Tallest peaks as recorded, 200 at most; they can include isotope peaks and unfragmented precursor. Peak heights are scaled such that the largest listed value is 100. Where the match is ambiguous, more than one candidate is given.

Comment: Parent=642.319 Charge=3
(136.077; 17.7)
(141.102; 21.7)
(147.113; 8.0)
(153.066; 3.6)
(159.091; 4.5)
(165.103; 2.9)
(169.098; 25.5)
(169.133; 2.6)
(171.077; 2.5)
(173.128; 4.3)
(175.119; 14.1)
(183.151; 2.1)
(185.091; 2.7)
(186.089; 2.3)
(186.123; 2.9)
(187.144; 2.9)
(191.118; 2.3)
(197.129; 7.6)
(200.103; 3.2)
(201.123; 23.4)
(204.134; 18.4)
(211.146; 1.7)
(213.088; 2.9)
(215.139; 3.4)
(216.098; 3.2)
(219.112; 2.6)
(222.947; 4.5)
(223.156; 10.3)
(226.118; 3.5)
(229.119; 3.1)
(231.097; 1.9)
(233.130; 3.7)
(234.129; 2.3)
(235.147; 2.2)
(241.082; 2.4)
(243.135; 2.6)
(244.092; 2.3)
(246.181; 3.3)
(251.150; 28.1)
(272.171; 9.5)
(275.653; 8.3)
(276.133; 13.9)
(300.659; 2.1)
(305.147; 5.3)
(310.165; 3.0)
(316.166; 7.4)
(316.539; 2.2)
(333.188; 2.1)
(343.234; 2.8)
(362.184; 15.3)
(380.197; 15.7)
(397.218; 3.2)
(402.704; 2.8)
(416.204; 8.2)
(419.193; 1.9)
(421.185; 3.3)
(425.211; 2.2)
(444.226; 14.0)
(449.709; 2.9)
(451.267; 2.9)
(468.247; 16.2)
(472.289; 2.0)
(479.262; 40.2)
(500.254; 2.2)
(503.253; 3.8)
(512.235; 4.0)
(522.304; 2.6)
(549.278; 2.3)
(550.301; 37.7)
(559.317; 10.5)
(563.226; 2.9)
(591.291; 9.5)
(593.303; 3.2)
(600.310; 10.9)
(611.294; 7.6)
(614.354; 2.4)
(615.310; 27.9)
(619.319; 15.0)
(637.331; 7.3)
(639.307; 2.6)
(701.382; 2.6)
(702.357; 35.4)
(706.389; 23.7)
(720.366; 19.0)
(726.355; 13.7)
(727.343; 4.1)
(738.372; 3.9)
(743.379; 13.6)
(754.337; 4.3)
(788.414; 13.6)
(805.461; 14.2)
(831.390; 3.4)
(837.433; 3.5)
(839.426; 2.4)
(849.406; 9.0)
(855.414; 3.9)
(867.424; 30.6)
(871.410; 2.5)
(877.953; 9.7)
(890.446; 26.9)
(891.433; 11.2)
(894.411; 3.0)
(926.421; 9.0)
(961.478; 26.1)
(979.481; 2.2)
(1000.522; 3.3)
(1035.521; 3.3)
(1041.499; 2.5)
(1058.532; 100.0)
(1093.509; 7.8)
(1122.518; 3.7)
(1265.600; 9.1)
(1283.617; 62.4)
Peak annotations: 136.077 imm. Y, 141.102 PA-CO internal, 147.113 y(1), 169.098 PA internal, 186.123 y(2)-H2O, 191.118 AF-CO internal, 201.123 EV-CO internal, 204.134 y(2), 213.088 TE-H2O internal, 215.139 LE-CO internal, 219.112 AF internal, 223.156 a(2), 226.118 y(4)-NH3++, 229.119 EV internal, 231.097 TE internal, 243.135 LE internal, 251.150 b(2), 275.653 b(5)++, 276.133 FQ internal, 310.165 b(6)-H2O++, 316.166 PAF internal, 362.184 b(3)-H2O, 380.197 b(3), 425.211 b(8)-H2O++, 444.226 PAFQ internal, 451.267 a(4), 468.247 y(4), 479.262 b(4), 522.304 a(5), 550.301 b(5), 591.291 PAFQF internal, 615.310 y(5), 619.319 b(6)-H2O, 637.331 b(6), 720.366 b(7)-H2O, 726.355 y(6)-NH3, 738.372 b(7), 743.379 y(6), 839.426 a(8), 849.406 b(8)-H2O, 867.424 b(8), 890.446 y(7), 961.478 y(8), 1035.521 b(10), 1041.499 y(9)-NH3, 1058.532 y(9)
What it could be:
1. HLEVASTEPAFQFYTGK 0.99
PTMs: none
Chemical formula: C89H129N21O27
Calculated mass: 1923.9367 Da
Intensity explained: 62%
Backbone bonds with an ion: 14 of 16
Termini: one end was not made by the enzyme
Order taken from the database: H1-L2, Y14-T15

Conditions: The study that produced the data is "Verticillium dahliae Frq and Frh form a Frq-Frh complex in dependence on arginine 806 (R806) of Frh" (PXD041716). Sample organism: Verticillium dahliae JR2. Sample details: strain: JR2; material: mycelium; medium: simulated xylem medium; time: 2 days; extract: GFP pull-down eluate. Cleavage enzyme: trypsin. The mass spectrometer used for acquisition was Q Exactive HF. Peaks come from MaxQuant's processed lists, in which most multiply charged fragments are given as 1+.